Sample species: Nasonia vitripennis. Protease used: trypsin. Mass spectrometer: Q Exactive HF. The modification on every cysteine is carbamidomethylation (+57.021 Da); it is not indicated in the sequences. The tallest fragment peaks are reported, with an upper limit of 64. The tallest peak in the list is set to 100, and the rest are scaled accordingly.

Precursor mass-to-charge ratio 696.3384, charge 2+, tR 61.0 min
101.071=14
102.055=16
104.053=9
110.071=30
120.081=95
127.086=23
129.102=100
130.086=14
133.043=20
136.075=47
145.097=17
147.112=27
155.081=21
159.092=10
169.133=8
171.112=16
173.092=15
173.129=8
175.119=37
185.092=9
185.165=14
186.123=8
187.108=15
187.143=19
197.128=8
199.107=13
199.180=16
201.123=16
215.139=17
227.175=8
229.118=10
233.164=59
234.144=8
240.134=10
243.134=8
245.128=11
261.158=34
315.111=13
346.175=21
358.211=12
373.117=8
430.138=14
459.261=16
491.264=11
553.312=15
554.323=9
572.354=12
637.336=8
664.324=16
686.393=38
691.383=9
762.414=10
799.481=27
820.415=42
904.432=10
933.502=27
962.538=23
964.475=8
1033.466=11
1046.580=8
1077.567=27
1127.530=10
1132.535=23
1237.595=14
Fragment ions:
| m/z | ion |
|---|---|
| 175.12 | y1 +R |
| 572.35 | y5 |
| 686.39 | y6 +N |
| 799.48 | y7 +I |
| 962.54 | y8 +Y |
| 1077.57 | y9 +D |
| 1237.60 | y10 +C |
| 155.08 | b2 +GP |
| 315.11 | b3 +C |
| 430.14 | b4 +D |
| 127.09 | a2 |
| 373.12 | internal-PCD |
| 133.04 | imm C(cam) |
| 136.08 | imm Y |
Ranked matches:
  GPCDYINANLVR	high, 99%
Mods: only the fixed ones; Share of listed intensity explained: 26%; Cleavages seen: 7 of 11; Residues whose order the peaks leave open: G1-P2, A8-V11